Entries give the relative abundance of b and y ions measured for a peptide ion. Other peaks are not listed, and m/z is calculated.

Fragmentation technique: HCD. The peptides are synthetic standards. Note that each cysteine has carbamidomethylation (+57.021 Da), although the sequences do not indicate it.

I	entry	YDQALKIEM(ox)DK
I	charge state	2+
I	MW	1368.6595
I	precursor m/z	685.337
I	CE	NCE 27
#mz|I(rel)|ion
147.113|1600|y1
262.140|1300|y2
279.098|1800|b2
407.156|3601|b3
409.175|1800|y3
446.744|100|y7++
478.193|3601|b4
482.263|400|y8++
538.218|1800|y4
546.292|9999|y9++
591.277|2199|b5
603.805|4599|y10++
612.284|200|b10++
651.302|4199|y5
719.372|400|b6
779.397|4799|y6
832.456|1300|b7
892.481|3300|y7
961.499|800|b8
963.518|2800|y8
1091.577|700|y9
1108.534|400|b9
1206.604|300|y10
1223.561|900|b10
//

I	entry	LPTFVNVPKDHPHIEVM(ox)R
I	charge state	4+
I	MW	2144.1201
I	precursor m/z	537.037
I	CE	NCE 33
#mz|I(rel)|ion
175.119|1515|y1
211.144|1616|b2
400.708|1313|y6++
421.223|606|y3
449.234|4748|y7++
458.903|1717|y11+++
494.933|202|b13+++
517.764|1413|y8++
529.940|404|y13+++
550.265|1313|y4
556.311|505|b10++
562.963|1717|y14+++
575.277|909|y9++
611.986|3435|y15+++
624.840|202|b11++
645.668|3940|y16+++
663.349|2827|y5
672.372|1111|b6
673.367|303|b12++
678.019|2627|y17+++
687.851|9999|y11++
737.385|1212|y12++
741.896|202|b13++
771.440|202|b7
794.407|2827|y13++
800.408|1212|y6
843.941|2020|y14++
897.461|1413|y7
917.475|909|y15++
967.999|404|y16++
1016.525|202|y17++
1034.520|303|y8
1374.695|202|y11
//

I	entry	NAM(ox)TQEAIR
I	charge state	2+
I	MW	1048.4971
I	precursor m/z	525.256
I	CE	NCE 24
#mz|I(rel)|ion
175.119|2199|y1
186.087|3000|b2
288.203|1500|y2
333.123|2900|b3
359.240|1600|y3
432.716|4499|y7++
434.170|1000|b4
468.234|3000|y8++
488.283|3200|y4
616.341|3300|y5
717.389|9999|y6
864.424|7402|y7
//